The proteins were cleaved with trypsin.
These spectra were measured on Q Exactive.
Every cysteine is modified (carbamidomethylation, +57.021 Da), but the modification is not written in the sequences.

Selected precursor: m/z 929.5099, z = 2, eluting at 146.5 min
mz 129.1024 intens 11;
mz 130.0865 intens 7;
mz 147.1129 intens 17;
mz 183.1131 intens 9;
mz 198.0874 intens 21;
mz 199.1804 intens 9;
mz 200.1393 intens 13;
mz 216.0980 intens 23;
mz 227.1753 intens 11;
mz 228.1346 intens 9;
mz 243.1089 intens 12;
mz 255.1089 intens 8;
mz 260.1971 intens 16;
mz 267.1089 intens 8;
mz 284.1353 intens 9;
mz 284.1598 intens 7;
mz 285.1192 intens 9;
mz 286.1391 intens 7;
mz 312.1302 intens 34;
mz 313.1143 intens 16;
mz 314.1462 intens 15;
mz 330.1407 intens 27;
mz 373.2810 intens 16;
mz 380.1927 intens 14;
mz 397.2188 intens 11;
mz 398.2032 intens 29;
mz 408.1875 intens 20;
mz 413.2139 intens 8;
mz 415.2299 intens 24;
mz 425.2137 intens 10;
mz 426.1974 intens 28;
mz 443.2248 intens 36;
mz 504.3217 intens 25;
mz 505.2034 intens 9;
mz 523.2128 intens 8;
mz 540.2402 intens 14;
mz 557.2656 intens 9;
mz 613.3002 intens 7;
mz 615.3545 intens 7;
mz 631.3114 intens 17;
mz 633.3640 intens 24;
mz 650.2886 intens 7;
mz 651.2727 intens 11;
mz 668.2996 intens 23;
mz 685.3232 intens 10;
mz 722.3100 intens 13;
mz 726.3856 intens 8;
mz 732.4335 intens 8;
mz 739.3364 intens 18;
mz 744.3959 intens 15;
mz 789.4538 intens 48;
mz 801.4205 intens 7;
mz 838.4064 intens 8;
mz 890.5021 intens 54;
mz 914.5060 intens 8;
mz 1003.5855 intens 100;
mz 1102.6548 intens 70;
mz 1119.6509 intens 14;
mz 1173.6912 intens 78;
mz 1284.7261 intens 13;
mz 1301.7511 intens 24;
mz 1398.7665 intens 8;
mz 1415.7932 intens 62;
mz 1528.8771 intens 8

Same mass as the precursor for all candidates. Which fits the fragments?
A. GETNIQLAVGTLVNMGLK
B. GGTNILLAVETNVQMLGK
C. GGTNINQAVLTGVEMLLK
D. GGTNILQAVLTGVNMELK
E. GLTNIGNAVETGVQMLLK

Final answer: C, GGTNINQAVLTGVEMLLK.

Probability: 99%
Assigned peaks: 1003.59 -> y9 | 1173.69 -> y11 | 1102.65 -> y10 | 1415.79 -> y13 | 890.50 -> y8 | 789.45 -> y7 | 443.22 -> b5 | 312.13 -> b4-H2O | 426.20 -> b5-NH3 | 330.14 -> b4 | 504.32 -> y4 | 633.36 -> y5 | 1301.75 -> y12 | 415.23 -> a5 | 216.10 -> b3 | 668.30 -> b7-NH3 | 198.09 -> b3-H2O | 739.34 -> b8-NH3 | 147.11 -> y1 | 313.11 -> b4-NH3 | 260.20 -> y2 | 373.28 -> y3 | 314.15 -> int NQA | 540.24 -> b6-NH3 | 1284.73 -> y12-NH3 | 200.14 -> int NI-CO | 243.11 -> int NQ | 129.10 -> y1-H2O | 227.18 -> int LL | 685.32 -> b7 | 425.21 -> b5-H2O | 199.18 -> int LL-CO | 557.27 -> b6 | 228.13 -> int NI | 1528.88 -> y14 | 413.21 -> int NQAV | 838.41 -> b9-NH3 | 732.43 -> y6 | 1398.77 -> y13-NH3 | 286.14 -> int GVE | 130.09 -> y1-NH3 | 615.35 -> y5-H2O